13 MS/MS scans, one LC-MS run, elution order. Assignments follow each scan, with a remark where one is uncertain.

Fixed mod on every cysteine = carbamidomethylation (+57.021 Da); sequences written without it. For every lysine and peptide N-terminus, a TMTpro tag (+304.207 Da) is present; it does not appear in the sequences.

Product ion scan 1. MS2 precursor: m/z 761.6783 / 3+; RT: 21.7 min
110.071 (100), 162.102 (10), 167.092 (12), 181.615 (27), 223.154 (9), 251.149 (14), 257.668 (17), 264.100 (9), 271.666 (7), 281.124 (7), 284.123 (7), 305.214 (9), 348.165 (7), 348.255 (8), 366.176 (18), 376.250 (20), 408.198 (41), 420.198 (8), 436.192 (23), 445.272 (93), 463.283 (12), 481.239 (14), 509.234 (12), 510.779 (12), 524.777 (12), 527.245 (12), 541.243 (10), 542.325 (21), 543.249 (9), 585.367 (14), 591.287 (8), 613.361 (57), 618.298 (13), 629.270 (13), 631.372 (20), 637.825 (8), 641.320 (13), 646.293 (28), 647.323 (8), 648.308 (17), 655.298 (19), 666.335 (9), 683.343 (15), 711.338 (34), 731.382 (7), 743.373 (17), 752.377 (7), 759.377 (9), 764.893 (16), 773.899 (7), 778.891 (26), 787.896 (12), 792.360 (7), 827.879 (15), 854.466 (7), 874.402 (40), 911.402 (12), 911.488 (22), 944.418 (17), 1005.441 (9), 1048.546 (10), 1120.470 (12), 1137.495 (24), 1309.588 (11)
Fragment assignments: 264.100 y2 | 629.270 y5 | 911.402 y9 | 1137.495 y11 | 376.250 b1 | 543.249 b2 | 711.338 b4 | 792.360 b14^2+ | 827.879 b15^2+ | 1120.470 y11-NH3 | 445.272 b2-H3PO4 | 542.325 b3-H3PO4 | 613.361 b4-H3PO4 | 854.466 b7-H3PO4 | 911.488 b8-H3PO4 | 1048.546 b9-H3PO4 | 524.777 b9-H3PO4^2+ | 637.825 b11-H3PO4^2+ | 666.335 b12-H3PO4^2+ | 743.373 b14-H3PO4^2+ | 778.891 b15-H3PO4^2+ | 348.255 a1 | 683.343 a4 | 223.154 internal HL-CO | 251.149 internal HL | 284.123 internal PEG | 366.176 internal HLD | 436.192 internal PGSGH | 509.234 internal PEGPGA | 591.287 internal PGAHLD | 110.071 imm(H) | 305.214 intact tag
Candidate: AS[Phospho]PAPGSGHPEGPGAHLDMN
Estimated confidence: 0.99
Modifications: phosphorylation on S2
Precursor mass error: +0.8 ppm
Bonds covered: 8 of 19
Protein match: Mitochondrial import receptor subunit TOM70 (TOMM70, O94826)
Observed mass: 2282.013 Da

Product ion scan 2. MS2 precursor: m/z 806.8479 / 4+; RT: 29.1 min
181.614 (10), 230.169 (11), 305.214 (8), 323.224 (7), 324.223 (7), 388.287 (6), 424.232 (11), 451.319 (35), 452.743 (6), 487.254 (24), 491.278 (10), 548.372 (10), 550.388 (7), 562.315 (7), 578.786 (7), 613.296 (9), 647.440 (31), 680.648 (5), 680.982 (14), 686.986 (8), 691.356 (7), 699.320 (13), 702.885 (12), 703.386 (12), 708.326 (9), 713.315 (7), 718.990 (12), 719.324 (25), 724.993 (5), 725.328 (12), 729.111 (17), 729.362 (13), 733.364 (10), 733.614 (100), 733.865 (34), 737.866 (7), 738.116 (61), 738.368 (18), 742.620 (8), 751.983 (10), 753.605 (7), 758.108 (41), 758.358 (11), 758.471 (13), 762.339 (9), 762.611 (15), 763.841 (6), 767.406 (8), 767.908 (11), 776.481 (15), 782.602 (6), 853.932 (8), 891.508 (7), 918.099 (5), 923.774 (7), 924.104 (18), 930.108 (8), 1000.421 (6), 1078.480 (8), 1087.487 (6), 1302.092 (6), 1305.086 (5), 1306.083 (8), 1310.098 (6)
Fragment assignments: 451.319 y1 | 550.388 y2 | 647.440 y3 | 324.223 y3^2+ | 776.481 y4 | 891.508 y5 | 702.885 y9^2+ | 767.406 y10^2+ | 491.278 b2 | 562.315 b3 | 691.356 b4 | 424.232 b5^2+ | 452.743 b6^2+ | 758.471 y4-H2O | 487.254 b7-H3PO4^2+ | 305.214 intact tag | 703.386 y9^2+ isotope | 767.908 y10^2+ isotope
Candidate: GEAERGS[Phospho]GGS[Phospho]S[Phospho]GDELREDDEPVK
Estimated confidence: 0.98
Modifications: phosphorylation on S7, phosphorylation on S10 and phosphorylation on S11
Precursor mass error: +0.6 ppm
Bonds covered: 12 of 22
Protein match: Hepatoma-derived growth factor-related protein 2 (HDGFL2, Q7Z4V5)
Observed mass: 3223.362 Da

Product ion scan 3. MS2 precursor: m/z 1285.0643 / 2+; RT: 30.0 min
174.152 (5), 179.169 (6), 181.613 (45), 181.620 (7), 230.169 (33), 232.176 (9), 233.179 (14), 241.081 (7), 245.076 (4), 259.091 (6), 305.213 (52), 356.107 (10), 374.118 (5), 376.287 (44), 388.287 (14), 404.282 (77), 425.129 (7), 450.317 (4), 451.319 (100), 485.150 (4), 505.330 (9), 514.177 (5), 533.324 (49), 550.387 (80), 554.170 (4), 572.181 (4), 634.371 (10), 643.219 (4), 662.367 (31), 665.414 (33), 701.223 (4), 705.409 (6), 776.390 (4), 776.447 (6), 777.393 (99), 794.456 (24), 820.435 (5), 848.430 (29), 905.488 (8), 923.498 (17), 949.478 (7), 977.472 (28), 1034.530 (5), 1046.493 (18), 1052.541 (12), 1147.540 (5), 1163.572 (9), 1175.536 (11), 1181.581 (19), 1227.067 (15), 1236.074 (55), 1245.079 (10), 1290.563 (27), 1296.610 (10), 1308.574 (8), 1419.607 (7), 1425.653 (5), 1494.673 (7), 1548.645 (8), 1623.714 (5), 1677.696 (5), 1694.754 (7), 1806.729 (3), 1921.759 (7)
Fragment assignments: 451.319 y1 | 550.387 y2 | 665.414 y3 | 794.456 y4 | 923.498 y5 | 1052.541 y6 | 1181.581 y7 | 1296.610 y8 | 1425.653 y9 | 404.282 b1 | 533.324 b2 | 662.367 b3 | 777.393 b4 | 848.430 b5 | 977.472 b6 | 776.447 y4-H2O | 905.488 y5-H2O | 1034.530 y6-H2O | 1163.572 y7-H2O | 1494.673 y10-H3PO4 | 1623.714 y11-H3PO4 | 1694.754 y12-H3PO4 | 1046.493 b7-H3PO4 | 1175.536 b8-H3PO4 | 1290.563 b9-H3PO4 | 1419.607 b10-H3PO4 | 1548.645 b11-H3PO4 | 1677.696 b12-H3PO4 | 1806.729 b13-H3PO4 | 1921.759 b14-H3PO4 | 376.287 a1 | 505.330 a2 | 634.371 a3 | 820.435 a5 | 949.478 a6 | 1236.074 precursor-H3PO4^2+ | 241.081 internal EE-H2O | 245.076 internal ED | 259.091 internal EE | 356.107 internal EED-H2O | 374.118 internal EED | 305.213 intact tag
Candidate: VEEDAES[Phospho]EDEEEEDVK
Estimated confidence: 0.99
Modifications: phosphorylation on S7
Precursor mass error: +0.1 ppm
Bonds covered: 15 of 15
Protein match: Nucleophosmin (NPM1, P06748)
Observed mass: 2568.114 Da

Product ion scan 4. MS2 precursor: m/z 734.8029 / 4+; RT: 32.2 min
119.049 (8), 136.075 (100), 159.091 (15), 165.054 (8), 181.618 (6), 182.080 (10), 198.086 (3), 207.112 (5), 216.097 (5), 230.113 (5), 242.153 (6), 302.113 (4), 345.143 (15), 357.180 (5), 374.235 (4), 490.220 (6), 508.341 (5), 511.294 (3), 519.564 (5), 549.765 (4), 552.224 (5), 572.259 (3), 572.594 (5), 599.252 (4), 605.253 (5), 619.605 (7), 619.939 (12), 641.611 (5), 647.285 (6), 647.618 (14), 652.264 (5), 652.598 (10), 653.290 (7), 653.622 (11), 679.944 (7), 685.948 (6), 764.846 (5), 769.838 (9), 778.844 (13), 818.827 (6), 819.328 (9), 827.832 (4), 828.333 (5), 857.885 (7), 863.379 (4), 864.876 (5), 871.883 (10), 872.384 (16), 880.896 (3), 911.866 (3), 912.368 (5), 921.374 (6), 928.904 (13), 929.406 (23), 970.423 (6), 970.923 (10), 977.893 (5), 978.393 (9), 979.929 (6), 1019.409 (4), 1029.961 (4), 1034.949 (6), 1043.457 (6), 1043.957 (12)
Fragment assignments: 182.080 y1 | 345.143 y2 | 647.285 b8^2+ | 827.832 b11^2+ | 552.224 b11^3+ | 977.893 b13^2+ | 652.264 b13^3+ | 685.948 b14^3+ | 511.294 b2-H3PO4 | 357.180 b4-H3PO4^2+ | 549.765 b7-H3PO4^2+ | 778.844 b11-H3PO4^2+ | 818.827 b11-H2O^2+ | 871.883 b12-H3PO4^2+ | 911.866 b12-H2O^2+ | 928.904 b13-H3PO4^2+ | 1019.409 b14-H2O^2+ | 1043.457 b15-H3PO4^2+ | 198.086 internal NT-H2O | 216.097 internal NT | 230.113 internal TQ | 136.075 imm(Y) | 159.091 imm(W) | 652.598 b13^3+ isotope | 819.328 b11-H2O^2+ isotope | 828.333 b11^2+ isotope | 872.384 b12-H3PO4^2+ isotope | 912.368 b12-H2O^2+ isotope | 929.406 b13-H3PO4^2+ isotope | 978.393 b13^2+ isotope | 1043.957 b15-H3PO4^2+ isotope
Candidate: S[Phospho]HSDNDRPNCSWNTQYSSAYY
Estimated confidence: 0.75
Other candidates: SHS[Phospho]DNDRPNCSWNTQYSSAYY, 0.20
These differ only in where the modification sits.
Protein match: Isoform 3 of Serine/arginine-rich splicing factor 10 (SRSF10, O75494-3)
Observed mass: 2935.182 Da

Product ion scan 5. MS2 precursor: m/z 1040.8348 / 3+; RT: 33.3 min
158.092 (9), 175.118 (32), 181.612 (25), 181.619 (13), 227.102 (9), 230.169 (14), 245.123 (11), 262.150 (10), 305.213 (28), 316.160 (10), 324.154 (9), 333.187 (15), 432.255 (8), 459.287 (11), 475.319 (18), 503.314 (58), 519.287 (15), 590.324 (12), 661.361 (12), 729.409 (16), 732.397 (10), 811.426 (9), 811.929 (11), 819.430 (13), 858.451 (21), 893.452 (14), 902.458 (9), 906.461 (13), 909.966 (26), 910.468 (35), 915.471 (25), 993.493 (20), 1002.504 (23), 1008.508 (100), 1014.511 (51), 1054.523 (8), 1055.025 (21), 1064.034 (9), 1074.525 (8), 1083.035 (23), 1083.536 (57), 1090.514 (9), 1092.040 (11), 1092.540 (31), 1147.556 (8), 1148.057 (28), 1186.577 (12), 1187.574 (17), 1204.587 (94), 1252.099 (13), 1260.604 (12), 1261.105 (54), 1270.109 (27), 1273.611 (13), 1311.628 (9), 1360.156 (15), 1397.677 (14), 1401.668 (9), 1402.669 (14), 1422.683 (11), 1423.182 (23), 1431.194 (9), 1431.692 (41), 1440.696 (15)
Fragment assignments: 175.118 y1 | 262.150 y2 | 333.187 y3 | 432.255 y4 | 519.287 y5 | 590.324 y6 | 661.361 y7 | 732.397 y8 | 819.430 y9 | 906.461 y10 | 993.493 y11 | 1204.587 y13 | 503.314 b2 | 729.409 b4 | 858.451 b5 | 915.471 b6 | 811.426 b12^2+ | 158.092 y1-NH3 | 245.123 y2-NH3 | 316.160 y3-NH3 | 1090.514 y12-NH3 | 1186.577 y13-H2O | 1273.611 y14-H3PO4 | 1401.668 y15-H3PO4 | 1054.523 y21-H3PO4^2+ | 1083.035 y22-H3PO4^2+ | 1147.556 y23-H3PO4^2+ | 1260.604 y25-H3PO4^2+ | 909.966 b14-H3PO4^2+ | 475.319 a2 | 227.102 internal PE | 324.154 internal PPE | 305.213 intact tag | 811.929 b12^2+ isotope | 910.468 b14-H3PO4^2+ isotope | 1055.025 y21-H3PO4^2+ isotope | 1083.536 y22-H3PO4^2+ isotope | 1187.574 y13-H2O isotope | 1402.669 y15-H3PO4 isotope
Candidate: PTPEEGPPELNRQS[Phospho]PNSSSAAASVASR
Estimated confidence: 0.99
Modifications: phosphorylation on S14
Precursor mass error: -0.6 ppm
Bonds covered: 17 of 26
Protein match: Probable E3 ubiquitin-protein ligase IRF2BPL (IRF2BPL, Q9H1B7)
Observed mass: 3119.483 Da

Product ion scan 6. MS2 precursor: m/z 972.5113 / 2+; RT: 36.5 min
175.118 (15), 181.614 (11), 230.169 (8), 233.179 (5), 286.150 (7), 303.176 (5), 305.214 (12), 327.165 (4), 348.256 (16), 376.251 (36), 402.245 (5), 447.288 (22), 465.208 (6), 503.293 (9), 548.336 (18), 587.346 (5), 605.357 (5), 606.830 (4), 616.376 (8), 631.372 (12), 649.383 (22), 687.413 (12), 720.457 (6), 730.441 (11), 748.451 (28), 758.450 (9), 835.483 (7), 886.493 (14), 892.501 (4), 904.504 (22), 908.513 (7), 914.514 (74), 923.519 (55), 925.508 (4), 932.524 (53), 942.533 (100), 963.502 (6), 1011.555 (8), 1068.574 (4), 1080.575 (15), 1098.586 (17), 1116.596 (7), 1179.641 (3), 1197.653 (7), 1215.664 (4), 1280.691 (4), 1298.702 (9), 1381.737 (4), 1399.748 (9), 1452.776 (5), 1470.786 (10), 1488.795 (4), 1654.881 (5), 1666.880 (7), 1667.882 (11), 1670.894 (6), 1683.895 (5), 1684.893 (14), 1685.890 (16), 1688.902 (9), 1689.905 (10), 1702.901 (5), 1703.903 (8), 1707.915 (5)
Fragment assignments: 175.118 y1 | 303.176 y2 | 402.245 y3 | 503.293 y4 | 616.376 y5 | 376.251 b1 | 447.288 b2 | 605.357 b4 | 286.150 y2-NH3 | 1399.748 y13-H3PO4 | 1470.786 y14-H3PO4 | 587.346 b4-H2O | 348.256 a1 | 923.519 precursor-H3PO4^2+ | 963.502 precursor-H2O^2+ | 305.214 intact tag
Candidate: AASAS[Phospho]Q[Deamidated]QLSVITVQR
Estimated confidence: 0.45
Other candidates: AASAS[Phospho]QQ[Deamidated]LSVITVQR, 0.40; something unlisted, 0.15
Protein match: Sodium channel and clathrin linker 1 (SCLT1, Q96NL6)
Observed mass: 1943.008 Da

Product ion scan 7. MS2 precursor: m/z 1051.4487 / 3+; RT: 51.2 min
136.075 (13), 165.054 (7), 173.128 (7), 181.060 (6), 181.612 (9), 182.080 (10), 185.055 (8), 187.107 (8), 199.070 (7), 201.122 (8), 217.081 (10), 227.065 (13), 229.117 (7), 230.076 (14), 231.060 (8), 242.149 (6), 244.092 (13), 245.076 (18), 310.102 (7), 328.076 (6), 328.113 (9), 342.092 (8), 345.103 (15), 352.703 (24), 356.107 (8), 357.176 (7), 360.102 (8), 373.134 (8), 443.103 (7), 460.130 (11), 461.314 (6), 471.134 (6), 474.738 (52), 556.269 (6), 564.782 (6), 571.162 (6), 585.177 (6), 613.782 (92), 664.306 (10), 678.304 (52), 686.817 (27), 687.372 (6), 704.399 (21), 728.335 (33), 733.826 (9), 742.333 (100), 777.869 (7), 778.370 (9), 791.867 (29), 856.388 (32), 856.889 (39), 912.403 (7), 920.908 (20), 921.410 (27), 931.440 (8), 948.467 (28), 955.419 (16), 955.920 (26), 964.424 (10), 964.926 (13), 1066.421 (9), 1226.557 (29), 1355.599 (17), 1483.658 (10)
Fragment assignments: 182.080 y1 | 461.314 b1 | 704.399 b3 | 352.703 b3^2+ | 948.467 b5 | 474.738 b5^2+ | 556.269 b6^2+ | 1226.557 b7 | 613.782 b7^2+ | 1355.599 b8 | 678.304 b8^2+ | 1483.658 b9 | 742.333 b9^2+ | 791.867 b10^2+ | 856.388 b11^2+ | 920.908 b12^2+ | 964.424 b13^2+ | 687.372 b3-NH3 | 931.440 b5-NH3 | 733.826 b9-NH3^2+ | 912.403 b12-NH3^2+ | 955.419 b13-H2O^2+ | 955.920 b13-NH3^2+ | 173.128 internal SL-CO | 199.070 internal ES-H2O | 201.122 internal SL | 217.081 internal ES | 227.065 internal DE-H2O | 229.117 internal VE | 230.076 internal DN | 231.060 internal DD | 242.149 internal LQ | 244.092 internal QD | 245.076 internal DE | 342.092 internal DED-H2O | 345.103 internal DDN | 357.176 internal EQV | 360.102 internal DED | 373.134 internal QDE | 460.130 internal DDND | 136.075 imm(Y) | 856.889 b11^2+ isotope | 921.410 b12^2+ isotope | 964.926 b13^2+ isotope
Candidate: RQDEDYDEQVEESLQDEDDNDVY
Estimated confidence: 0.99
Modifications: only the fixed ones
Precursor mass error: +1.8 ppm
Bonds covered: 12 of 22
Protein match: Importin-5 (IPO5, O00410)
Observed mass: 3151.324 Da

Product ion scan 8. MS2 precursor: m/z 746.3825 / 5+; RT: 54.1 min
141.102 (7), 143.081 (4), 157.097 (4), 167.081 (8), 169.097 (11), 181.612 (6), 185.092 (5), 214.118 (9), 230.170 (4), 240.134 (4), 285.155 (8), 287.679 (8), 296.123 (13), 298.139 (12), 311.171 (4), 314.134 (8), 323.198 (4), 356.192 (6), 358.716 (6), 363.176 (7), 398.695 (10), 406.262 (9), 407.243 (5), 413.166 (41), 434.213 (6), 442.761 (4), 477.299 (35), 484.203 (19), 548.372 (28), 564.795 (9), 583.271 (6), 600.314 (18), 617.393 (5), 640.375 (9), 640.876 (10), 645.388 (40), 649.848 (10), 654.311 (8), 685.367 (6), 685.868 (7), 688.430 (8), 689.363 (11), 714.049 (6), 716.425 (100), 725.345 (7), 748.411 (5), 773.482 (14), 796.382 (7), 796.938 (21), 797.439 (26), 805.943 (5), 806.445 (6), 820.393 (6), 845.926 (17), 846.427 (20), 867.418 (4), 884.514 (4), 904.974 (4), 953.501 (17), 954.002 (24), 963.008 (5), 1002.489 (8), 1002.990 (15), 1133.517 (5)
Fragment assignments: 548.372 y2 | 773.482 y4 | 689.363 y9^2+ | 845.926 y12^2+ | 1002.489 y15^2+ | 406.262 b1 | 477.299 b2 | 645.388 b4 | 716.425 b5 | 884.514 b7 | 640.375 y9-H3PO4^2+ | 748.411 y11-H3PO4^2+ | 796.938 y12-H3PO4^2+ | 904.974 y14-H3PO4^2+ | 953.501 y15-H3PO4^2+ | 617.393 a4 | 688.430 a5 | 141.102 internal AP-CO | 143.081 internal AA | 157.097 internal PS-CO | 167.081 internal PS-H2O | 169.097 internal AP | 185.092 internal PS | 214.118 internal AAA | 240.134 internal APA | 285.155 internal AAAA | 296.123 internal PSE-H2O | 298.139 internal PAE | 311.171 internal APAA | 314.134 internal PSE | 413.166 internal PAED | 484.203 internal PAEDA | 583.271 internal PAEDAV | 640.876 y9-H3PO4^2+ isotope | 797.439 y12-H3PO4^2+ isotope | 846.427 y12^2+ isotope | 954.002 y15-H3PO4^2+ isotope | 1002.990 y15^2+ isotope
Candidate: TAPAAPAEDAVAAAAAAPSEPSEPSRPS[Phospho]PQPK
Estimated confidence: 0.75
Other candidates: TAPAAPAEDAVAAAAAAPSEPSEPS[Phospho]RPSPQPK, 0.15
These differ only in where the modification sits.
Protein match: Pleckstrin homology-like domain family A member 2 (PHLDA2, Q53GA4)
Observed mass: 3726.876 Da

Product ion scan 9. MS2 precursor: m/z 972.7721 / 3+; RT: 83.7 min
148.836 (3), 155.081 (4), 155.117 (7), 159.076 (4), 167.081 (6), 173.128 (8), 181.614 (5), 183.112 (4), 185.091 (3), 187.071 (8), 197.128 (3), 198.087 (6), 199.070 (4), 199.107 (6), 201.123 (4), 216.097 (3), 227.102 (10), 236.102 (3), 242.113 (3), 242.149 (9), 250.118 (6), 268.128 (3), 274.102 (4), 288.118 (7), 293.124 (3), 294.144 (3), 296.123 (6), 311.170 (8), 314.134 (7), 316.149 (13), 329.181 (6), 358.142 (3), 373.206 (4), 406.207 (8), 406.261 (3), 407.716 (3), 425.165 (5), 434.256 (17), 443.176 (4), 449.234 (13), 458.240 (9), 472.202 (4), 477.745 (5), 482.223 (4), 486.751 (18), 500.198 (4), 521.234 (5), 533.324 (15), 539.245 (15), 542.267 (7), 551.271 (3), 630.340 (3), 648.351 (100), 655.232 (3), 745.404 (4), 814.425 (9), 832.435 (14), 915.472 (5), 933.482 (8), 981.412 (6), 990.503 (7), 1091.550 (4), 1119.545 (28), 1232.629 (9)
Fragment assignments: 655.232 y6 | 434.256 b1 | 533.324 b2 | 648.351 b3 | 745.404 b4 | 832.435 b5 | 933.482 b6 | 990.503 b7 | 1119.545 b8 | 1232.629 b9 | 316.149 y3-H3PO4 | 630.340 b3-H2O | 814.425 b5-H2O | 915.472 b6-H2O | 406.261 a1 | 1091.550 a8 | 155.081 internal GP | 159.076 internal TG | 167.081 internal PS-H2O | 173.128 internal SL-CO | 183.112 internal SL-H2O | 185.091 internal PS | 187.071 internal GE | 198.087 internal QS-H2O | 199.107 internal PE-CO | 201.123 internal SL | 216.097 internal QS | 227.102 internal PE | 242.113 internal GPS | 242.149 internal LQ | 274.102 internal SEG | 288.118 internal TGE | 296.123 internal PES-H2O | 311.170 internal LQS-H2O | 314.134 internal PES | 329.181 internal LQS | 358.142 internal MPE | 443.176 internal PESE | 472.202 internal PSTGE | 500.198 internal PESEG
Candidate: EVDPSTGELQSLQMPESEGPSS[Phospho]LD
Estimated confidence: 0.75
Other candidates: EVDPSTGELQSLQMPESEGPS[Phospho]SLD, 0.10; something unlisted, 0.15
These differ only in where the modification sits.
Protein match: Sequestosome-1 (SQSTM1, Q13501)
Observed mass: 2915.294 Da

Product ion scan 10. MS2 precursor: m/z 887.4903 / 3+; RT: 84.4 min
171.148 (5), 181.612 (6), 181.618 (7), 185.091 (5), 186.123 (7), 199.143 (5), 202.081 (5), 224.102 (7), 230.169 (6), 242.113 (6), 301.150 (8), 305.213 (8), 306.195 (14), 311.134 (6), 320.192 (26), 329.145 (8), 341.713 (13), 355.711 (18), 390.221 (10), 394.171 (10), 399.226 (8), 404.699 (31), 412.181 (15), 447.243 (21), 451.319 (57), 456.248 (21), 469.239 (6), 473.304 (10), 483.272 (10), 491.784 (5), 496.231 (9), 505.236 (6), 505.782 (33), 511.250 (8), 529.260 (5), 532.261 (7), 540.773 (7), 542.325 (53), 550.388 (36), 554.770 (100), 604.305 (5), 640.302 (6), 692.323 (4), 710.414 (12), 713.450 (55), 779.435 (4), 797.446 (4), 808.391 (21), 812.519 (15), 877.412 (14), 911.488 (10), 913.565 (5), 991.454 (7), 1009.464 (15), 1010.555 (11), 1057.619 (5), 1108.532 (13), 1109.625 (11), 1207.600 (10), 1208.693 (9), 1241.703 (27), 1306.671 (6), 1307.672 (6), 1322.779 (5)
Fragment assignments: 451.319 y1 | 550.388 y2 | 713.450 y3 | 812.519 y4 | 913.565 y5 | 1057.619 y7 | 1241.703 y9 | 473.304 b2 | 640.302 b3 | 808.391 b5 | 1009.464 b7 | 1108.532 b8 | 1207.600 b9 | 1306.671 b10 | 542.325 b3-H3PO4 | 710.414 b5-H3PO4 | 797.446 b6-H3PO4 | 877.412 b6-H2O | 911.488 b7-H3PO4 | 991.454 b7-H2O | 1010.555 b8-H3PO4 | 1109.625 b9-H3PO4 | 1208.693 b10-H3PO4 | 171.148 internal VV-CO | 185.091 internal PS | 199.143 internal VV | 202.081 internal SN | 224.102 internal PSG-H2O | 242.113 internal PSG | 301.150 internal SNV | 329.145 internal PSGS | 469.239 internal PASNV | 529.260 internal PSGSTV | 305.213 intact tag | 1307.672 b10 isotope
Candidate: PAS[Phospho]PASNVVVLPSGSTVYVK
Estimated confidence: 0.99
Modifications: phosphorylation on S3
Precursor mass error: +0.3 ppm
Bonds covered: 14 of 19
Protein match: BRCA2-interacting transcriptional repressor EMSY (EMSY, Q7Z589)
Observed mass: 2659.449 Da

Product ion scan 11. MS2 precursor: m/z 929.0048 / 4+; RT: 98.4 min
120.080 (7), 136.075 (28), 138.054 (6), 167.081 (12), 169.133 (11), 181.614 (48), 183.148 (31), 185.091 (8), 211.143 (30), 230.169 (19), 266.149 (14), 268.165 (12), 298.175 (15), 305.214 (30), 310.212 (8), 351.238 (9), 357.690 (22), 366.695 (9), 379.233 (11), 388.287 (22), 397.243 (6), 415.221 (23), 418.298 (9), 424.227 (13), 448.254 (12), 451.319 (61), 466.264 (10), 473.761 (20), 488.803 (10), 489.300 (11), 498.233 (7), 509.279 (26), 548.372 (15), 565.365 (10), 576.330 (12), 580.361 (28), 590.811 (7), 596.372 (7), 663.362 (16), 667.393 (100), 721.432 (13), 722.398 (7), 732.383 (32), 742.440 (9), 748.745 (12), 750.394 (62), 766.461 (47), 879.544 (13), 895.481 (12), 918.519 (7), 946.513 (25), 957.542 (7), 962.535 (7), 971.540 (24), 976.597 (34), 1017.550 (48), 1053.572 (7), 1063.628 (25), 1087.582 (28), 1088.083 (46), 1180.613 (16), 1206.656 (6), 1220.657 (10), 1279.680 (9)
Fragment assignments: 451.319 y1 | 580.361 y2 | 667.393 y3 | 766.461 y4 | 879.544 y5 | 976.597 y6 | 488.803 y6^2+ | 1063.628 y7 | 721.432 y11^2+ | 489.300 b2 | 576.330 b3 | 663.362 b4 | 750.394 b5 | 946.513 b7 | 1017.550 b8 | 1180.613 b9 | 1279.680 b10 | 971.540 b13^2+ | 732.383 b5-H2O | 962.535 b13-H2O^2+ | 1087.582 b15-H3PO4^2+ | 722.398 a5 | 918.519 a7 | 167.081 internal SP-H2O | 183.148 internal PL-CO | 185.091 internal SP | 211.143 internal PL | 266.149 internal PPA | 268.165 internal PVA | 298.175 internal ISP | 310.212 internal PLV | 379.233 internal PPAI | 397.243 internal SPLV | 466.264 internal PPAIS | 596.372 internal KY | 136.075 imm(Y) | 305.214 intact tag | 1088.083 b15-H3PO4^2+ isotope
Candidate: PSSSSPVAYVETKYS[Phospho]PPAISPLVSEK
Estimated confidence: 0.75
Other candidates: PSSSSPVAYVET[Phospho]KYSPPAISPLVSEK, 0.20
These differ only in where the modification sits.
Protein match: Ubiquitin carboxyl-terminal hydrolase 10 (USP10, Q14694)
Observed mass: 3711.990 Da

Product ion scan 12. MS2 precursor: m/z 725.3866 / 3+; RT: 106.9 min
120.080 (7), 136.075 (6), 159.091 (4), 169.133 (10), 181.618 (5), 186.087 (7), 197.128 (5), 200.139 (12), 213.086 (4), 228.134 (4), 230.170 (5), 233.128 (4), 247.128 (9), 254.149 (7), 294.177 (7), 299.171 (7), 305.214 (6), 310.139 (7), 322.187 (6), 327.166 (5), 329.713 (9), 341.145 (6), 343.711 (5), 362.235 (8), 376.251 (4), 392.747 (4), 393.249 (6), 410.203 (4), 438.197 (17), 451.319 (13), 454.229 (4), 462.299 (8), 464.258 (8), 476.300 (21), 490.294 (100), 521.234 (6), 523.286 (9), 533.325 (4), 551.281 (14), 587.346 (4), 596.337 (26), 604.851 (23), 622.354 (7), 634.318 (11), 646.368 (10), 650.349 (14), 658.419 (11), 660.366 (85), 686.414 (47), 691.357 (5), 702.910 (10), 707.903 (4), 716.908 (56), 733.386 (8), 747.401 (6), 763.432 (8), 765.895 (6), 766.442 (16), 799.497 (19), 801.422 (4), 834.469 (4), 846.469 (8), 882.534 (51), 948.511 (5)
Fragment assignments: 247.128 y2 | 362.235 b1 | 490.294 b2 | 587.346 b3 | 686.414 b4 | 799.497 b5 | 882.534 b6-H3PO4 | 462.299 a2 | 658.419 a4 | 299.171 internal IAN | 310.139 internal PPD | 341.145 internal PDQ | 438.197 internal PPDQ | 454.229 internal PDQL | 551.281 internal PPDQL | 650.349 internal PPDQLV | 305.214 intact tag
Candidate: GQPVLT[Phospho]PPDQLVIANID
Estimated confidence: 0.90
Modifications: phosphorylation on T6
Precursor mass error: +1.1 ppm
Bonds covered: 6 of 16
Protein match: Protein kinase C alpha type (PRKCA, P17252)
Observed mass: 2173.138 Da

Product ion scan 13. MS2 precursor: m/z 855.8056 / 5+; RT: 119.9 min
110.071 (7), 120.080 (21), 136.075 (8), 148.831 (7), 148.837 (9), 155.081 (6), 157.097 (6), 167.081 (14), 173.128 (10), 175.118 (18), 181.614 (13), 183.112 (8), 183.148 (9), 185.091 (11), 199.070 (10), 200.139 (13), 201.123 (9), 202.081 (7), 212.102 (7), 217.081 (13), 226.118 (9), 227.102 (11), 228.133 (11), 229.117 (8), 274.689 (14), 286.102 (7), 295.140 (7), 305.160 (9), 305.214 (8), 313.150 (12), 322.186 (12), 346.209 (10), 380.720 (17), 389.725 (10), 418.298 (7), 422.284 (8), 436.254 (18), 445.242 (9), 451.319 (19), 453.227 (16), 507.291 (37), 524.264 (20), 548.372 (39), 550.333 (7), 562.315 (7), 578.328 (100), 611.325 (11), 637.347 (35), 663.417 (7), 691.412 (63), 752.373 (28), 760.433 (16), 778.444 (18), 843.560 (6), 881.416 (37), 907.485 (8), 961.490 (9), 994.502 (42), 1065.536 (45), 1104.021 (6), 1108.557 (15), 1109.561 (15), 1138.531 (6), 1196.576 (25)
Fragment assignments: 175.118 y1 | 322.186 y2 | 453.227 y3 | 524.264 y4 | 637.347 y5 | 752.373 y6 | 881.416 y7 | 1065.536 y9 | 1196.576 y10 | 436.254 b1 | 507.291 b2 | 578.328 b3 | 691.412 b4 | 778.444 b5 | 907.485 b6 | 1108.557 b8 | 305.160 y2-NH3 | 760.433 b5-H2O | 1138.531 b19-NH3^2+ | 550.333 a3 | 663.417 a4 | 155.081 internal GP | 157.097 internal GV | 167.081 internal PS-H2O | 173.128 internal IS-CO | 183.112 internal IS-H2O | 185.091 internal PS | 199.070 internal SE-H2O | 200.139 internal NI-CO | 201.123 internal IS | 202.081 internal SN | 217.081 internal SE | 228.133 internal NI | 229.117 internal DL | 295.140 internal PSQ-H2O | 313.150 internal PSQ | 110.071 imm(H) | 120.080 imm(F) | 305.214 intact tag | 1109.561 b8 isotope
Candidate: MAAISESNINLCGSHCGVSIGEDGPSQMALEDLAMFR with an M+3 precursor
Estimated confidence: 0.90
Modifications: only the fixed ones
Bonds covered: 16 of 36
Protein match: Transketolase (TKT, P29401)
Observed mass: 4273.992 Da (M+3 peak)

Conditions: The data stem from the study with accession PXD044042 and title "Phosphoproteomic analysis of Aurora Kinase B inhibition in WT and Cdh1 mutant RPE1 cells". Sample source (organism): Homo sapiens. Conditions of this sample: strain: RPE1; material: cells; tmt mix: wild type and Cdh1 mutant, barasertib and untreated. Enzyme: trypsin. Fragmentation was carried out by HCD, with Orbitrap Eclipse as the instrument.